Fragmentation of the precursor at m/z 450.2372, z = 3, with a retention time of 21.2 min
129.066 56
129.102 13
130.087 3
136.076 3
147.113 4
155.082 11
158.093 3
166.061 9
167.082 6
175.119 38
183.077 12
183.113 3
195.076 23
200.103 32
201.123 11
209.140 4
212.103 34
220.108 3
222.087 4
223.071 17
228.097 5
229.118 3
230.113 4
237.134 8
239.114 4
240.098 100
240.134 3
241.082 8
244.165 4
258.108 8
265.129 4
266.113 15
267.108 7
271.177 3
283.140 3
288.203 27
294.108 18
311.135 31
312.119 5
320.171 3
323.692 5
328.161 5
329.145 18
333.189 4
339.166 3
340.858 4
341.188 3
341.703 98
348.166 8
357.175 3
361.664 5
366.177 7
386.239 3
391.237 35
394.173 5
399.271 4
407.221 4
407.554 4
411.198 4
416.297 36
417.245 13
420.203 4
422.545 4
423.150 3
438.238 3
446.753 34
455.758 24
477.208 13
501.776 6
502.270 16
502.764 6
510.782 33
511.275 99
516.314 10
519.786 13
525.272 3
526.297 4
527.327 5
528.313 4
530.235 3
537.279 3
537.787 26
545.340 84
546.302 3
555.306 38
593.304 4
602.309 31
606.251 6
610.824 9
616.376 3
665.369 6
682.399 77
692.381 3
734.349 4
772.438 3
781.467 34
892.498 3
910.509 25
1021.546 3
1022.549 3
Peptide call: [Gln->pyro-Glu]-QQAQEVHEKLR
Probability correct: 0.99
Precursor error: +0.2 ppm; Bonds covered: 9 of 10; Protein match: Triosephosphate isomerase (TPI1, P60174); Position in protein: 180-190; Measured neutral mass: 1347.690 Da; Stretches of unproven order: Q1-Q2
Fragment assignments: 175.119 y1, 288.203 y2, 416.297 y3, 545.340 y4, 682.399 y5, 341.703 y5++, 781.467 y6, 391.237 y6++, 910.509 y7, 455.758 y7++, 519.786 y8++, 555.306 y9++, 240.098 b2, 311.135 b3, 158.093 y1-NH3, 271.177 y2-NH3, 399.271 y3-NH3, 527.327 y4-H2O, 528.313 y4-NH3, 665.369 y5-NH3, 333.189 y5-NH3++, 892.498 y7-H2O, 446.753 y7-H2O++, 1021.546 y8-NH3, 510.782 y8-H2O++, 511.275 y8-NH3++, 546.302 y9-H2O++, 610.824 y10-NH3++, 222.087 b2-H2O, 223.071 b2-NH3, 294.108 b3-NH3, 394.173 b7-NH3++, 212.103 a2, 283.140 a3, 200.103 internal QA, 201.123 internal EV-CO, 209.140 internal VH-CO, 229.118 internal EV, 230.113 internal QE-CO, 237.134 internal VH, 239.114 internal HE-CO, 258.108 internal QE, 267.108 internal HE, 328.161 internal QAQ, 329.145 internal AQE, 339.166 internal QEV-H2O, 348.166 internal EVH-H2O, 357.175 internal QEV, 366.177 internal EVH, 1022.549 y8-NH3 M+1

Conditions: In terms of species, the sample is from Homo sapiens. Recorded for this sample: clinical group: histologically normal; time: fetal; material: gut; extract: basic reversed-phase peptide fractionation; method: basic reversed-phase fractionation, LTQ Orbitrap Elite; fraction: 12. Ion dissociation was performed by HCD.